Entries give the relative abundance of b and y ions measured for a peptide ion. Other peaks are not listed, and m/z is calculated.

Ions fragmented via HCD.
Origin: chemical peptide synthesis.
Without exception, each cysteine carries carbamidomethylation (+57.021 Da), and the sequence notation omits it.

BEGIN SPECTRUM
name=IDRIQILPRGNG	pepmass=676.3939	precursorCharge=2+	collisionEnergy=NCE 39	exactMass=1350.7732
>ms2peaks
229.118 / 19 b2
385.219 / 28 b3
500.258 / 46 y5
553.346 / 21 b9++
562.338 / 100 y10++
613.342 / 46 y6
626.362 / 34 b5
726.426 / 45 y7
739.446 / 44 b6
852.530 / 59 b7
854.484 / 48 y8
967.568 / 42 y9
END SPECTRUM

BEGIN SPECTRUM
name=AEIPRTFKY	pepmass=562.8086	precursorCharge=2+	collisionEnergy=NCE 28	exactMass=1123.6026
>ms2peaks
182.081 / 12 y1
201.087 / 66 b2
310.176 / 9 y2
314.171 / 9 b3
406.227 / 16 y6++
411.224 / 1 b4
457.245 / 1 y3
462.769 / 27 y7++
472.272 / 4 b8++
527.290 / 5 y8++
558.292 / 1 y4
567.325 / 2 b5
668.373 / 3 b6
714.393 / 3 y5
811.446 / 100 y6
815.441 / 18 b7
924.530 / 20 y7
943.536 / 13 b8
1053.573 / 2 y8
END SPECTRUM

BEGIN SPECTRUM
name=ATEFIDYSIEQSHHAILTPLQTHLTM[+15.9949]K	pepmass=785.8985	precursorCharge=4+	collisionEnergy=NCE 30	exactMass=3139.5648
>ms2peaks
147.113 / 12 y1
173.092 / 50 b2
294.148 / 10 y2
302.135 / 82 b3
395.196 / 15 y3
449.203 / 66 b4
542.795 / 78 y9++
562.287 / 17 b5
593.318 / 18 y10++
645.339 / 14 y5
738.728 / 13 y19+++
767.739 / 15 y20+++
810.451 / 37 y14++
822.093 / 18 y21+++
860.436 / 71 y22+++
874.445 / 37 y7
1084.582 / 100 y9
1151.105 / 14 y20++
1185.630 / 20 y10
1290.150 / 33 y22++
1298.714 / 35 y11
END SPECTRUM

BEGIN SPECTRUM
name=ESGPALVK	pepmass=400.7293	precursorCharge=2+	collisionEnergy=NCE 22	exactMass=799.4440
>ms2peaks
147.113 / 52 y1
217.082 / 7 b2
246.181 / 100 y2
264.181 / 50 y5++
292.692 / 72 y6++
336.208 / 15 y7++
359.265 / 40 y3
430.302 / 26 y4
527.355 / 24 y5
555.277 / 1 b6
584.377 / 51 y6
654.346 / 1 b7
671.409 / 12 y7
END SPECTRUM

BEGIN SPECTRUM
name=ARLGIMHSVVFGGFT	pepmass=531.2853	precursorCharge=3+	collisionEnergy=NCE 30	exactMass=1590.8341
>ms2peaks
120.066 / 97 y1
267.134 / 10 y2
390.221 / 22 b7++
433.737 / 96 b8++
483.271 / 83 b9++
511.335 / 9 b5
532.805 / 100 b10++
606.340 / 20 b11++
634.850 / 32 b12++
642.376 / 30 b6
663.361 / 96 b13++
736.895 / 9 b14++
779.435 / 8 b7
866.466 / 5 b8
965.535 / 7 b9
1064.603 / 4 b10
1325.715 / 7 b13
END SPECTRUM

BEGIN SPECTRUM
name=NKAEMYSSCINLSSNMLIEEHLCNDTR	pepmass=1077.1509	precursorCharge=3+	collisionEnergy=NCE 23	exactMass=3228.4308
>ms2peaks
243.145 / 31 b2
276.167 / 100 y2
314.182 / 22 b3
443.225 / 34 b4
458.209 / 9 y7++
505.237 / 7 y4
574.265 / 22 b5
643.793 / 12 y10++
665.267 / 30 y5
700.335 / 10 y11++
737.329 / 21 b6
778.351 / 23 y6
824.361 / 9 b7
850.374 / 8 b15++
909.909 / 14 y15++
915.410 / 16 y7
915.895 / 16 b16++
966.451 / 7 y16++
1023.473 / 18 y17++
1044.453 / 18 y8
1160.030 / 20 y19++
1173.495 / 45 y9
1184.507 / 12 b10
1203.546 / 23 y20++
1247.062 / 69 y21++
1286.579 / 26 y10
1328.594 / 42 y22++
1363.108 / 11 b23++
1394.114 / 34 y23++
1399.663 / 16 y11
1411.634 / 11 b12
1458.635 / 28 y24++
1477.643 / 35 b25++
1494.154 / 44 y25++
END SPECTRUM

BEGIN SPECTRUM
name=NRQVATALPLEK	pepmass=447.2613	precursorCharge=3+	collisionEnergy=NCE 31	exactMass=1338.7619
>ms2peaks
147.113 / 12 y1
200.109 / 5 b3++
243.650 / 16 y4++
249.643 / 3 b4++
271.151 / 7 b2
276.155 / 18 y2
285.161 / 3 b5++
300.192 / 2 y5++
335.685 / 4 b6++
386.234 / 1 y7++
389.239 / 10 y3
399.210 / 47 b3
471.287 / 4 y9++
486.292 / 100 y4
498.278 / 47 b4
569.315 / 23 b5
597.336 / 1 b11++
599.376 / 19 y5
670.413 / 14 y6
741.400 / 17 b7
771.461 / 22 y7
842.498 / 3 y8
854.484 / 2 b8
END SPECTRUM

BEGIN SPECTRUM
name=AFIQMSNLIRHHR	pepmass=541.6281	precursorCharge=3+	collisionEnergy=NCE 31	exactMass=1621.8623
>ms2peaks
175.119 / 11 y1
219.113 / 24 b2
225.122 / 2 y3++
303.173 / 1 y4++
332.197 / 5 b3
449.237 / 2 y3
460.255 / 1 b4
473.278 / 2 y7++
516.794 / 16 y8++
582.314 / 54 y9++
646.344 / 100 y10++
702.886 / 73 y11++
776.420 / 4 y12++
END SPECTRUM

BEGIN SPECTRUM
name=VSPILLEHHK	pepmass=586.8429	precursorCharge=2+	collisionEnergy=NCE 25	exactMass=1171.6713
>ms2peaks
147.113 / 2 y1
187.108 / 4 b2
284.172 / 3 y2
388.724 / 1 y6++
397.245 / 2 b4
421.231 / 3 y3
445.261 / 1 b8++
445.266 / 1 y7++
493.793 / 100 y8++
510.329 / 2 b5
513.790 / 1 b9++
537.309 / 17 y9++
550.273 / 4 y4
623.413 / 1 b6
663.357 / 7 y5
752.455 / 1 b7
776.441 / 10 y6
889.514 / 4 b8
889.525 / 4 y7
986.578 / 7 y8
1026.573 / 1 b9
1073.610 / 1 y9
END SPECTRUM